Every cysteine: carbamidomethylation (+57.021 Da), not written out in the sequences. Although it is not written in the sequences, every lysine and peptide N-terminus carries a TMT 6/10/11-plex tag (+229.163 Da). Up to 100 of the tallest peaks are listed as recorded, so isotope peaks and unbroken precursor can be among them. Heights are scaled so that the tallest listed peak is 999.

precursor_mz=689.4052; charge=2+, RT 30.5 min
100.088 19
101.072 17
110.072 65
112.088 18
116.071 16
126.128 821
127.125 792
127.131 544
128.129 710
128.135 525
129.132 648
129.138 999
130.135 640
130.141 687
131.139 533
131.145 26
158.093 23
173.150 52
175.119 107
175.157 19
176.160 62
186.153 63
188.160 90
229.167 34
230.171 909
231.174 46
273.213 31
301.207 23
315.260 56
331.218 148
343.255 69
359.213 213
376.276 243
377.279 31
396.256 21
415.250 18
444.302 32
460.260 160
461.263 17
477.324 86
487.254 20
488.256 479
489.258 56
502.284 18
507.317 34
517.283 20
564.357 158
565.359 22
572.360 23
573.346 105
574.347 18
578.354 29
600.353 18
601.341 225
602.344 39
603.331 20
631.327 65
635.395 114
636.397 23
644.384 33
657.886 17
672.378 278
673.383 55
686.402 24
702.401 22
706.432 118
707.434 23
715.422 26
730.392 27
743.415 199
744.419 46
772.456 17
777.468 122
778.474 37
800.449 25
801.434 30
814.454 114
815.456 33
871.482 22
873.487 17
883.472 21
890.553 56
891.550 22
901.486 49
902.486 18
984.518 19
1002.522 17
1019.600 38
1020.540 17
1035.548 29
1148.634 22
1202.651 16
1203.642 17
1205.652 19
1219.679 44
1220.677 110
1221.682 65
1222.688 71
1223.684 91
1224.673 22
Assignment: EEIAAASTK (prob. 99%)
Mods: only the fixed ones
Theoretical neutral mass: 1376.7917 Da
Explained intensity: 86%
Cleavages seen: 8 of 8
From protein: Triadin (Trdn, E9Q9K5)
Organism: Mus musculus
Residues the ladder does not order: none
Peaks accounted for: 129.138 reporter; 230.171 intact tag; 126.128 reporter; 127.125 reporter; 128.129 reporter; 130.141 reporter; 129.132 reporter; 130.135 reporter; 127.131 reporter; 131.139 reporter; 128.135 reporter; 488.256 b2; 672.378 b4; 376.276 y1; 601.341 b3; 359.213 b1; 743.415 b5; 460.260 a2; 564.357 y3; 331.218 a1; 777.468 y6; 706.432 y5; 814.454 b6; 635.395 y4; 573.346 a3; 477.324 y2; 890.553 y7; 489.258 b2 13C; 673.383 b4 13C; 901.486 b7; 744.419 b5 13C; 231.174 intact tag 13C; 602.344 b3 13C; 1019.600 y8; 778.474 y6 13C; 815.456 b6 13C; 644.384 a4; 377.279 y1 13C; 715.422 a5; 131.145 reporter; 707.434 y5 13C; 636.397 y4 13C; 891.550 y7 13C; 565.359 y3 13C; 883.472 b7-18; 984.518 b8-18; 902.486 b7 13C; 574.347 a3 13C; 873.487 a7; 461.263 a2 13C

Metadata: Origin (species): Mus musculus. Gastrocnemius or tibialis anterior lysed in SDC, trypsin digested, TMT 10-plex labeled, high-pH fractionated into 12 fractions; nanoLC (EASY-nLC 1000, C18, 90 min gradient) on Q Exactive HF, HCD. The sample: material: skeletal muscle. Proteolysis was carried out with trypsin. Acquisition instrument: Q Exactive HF.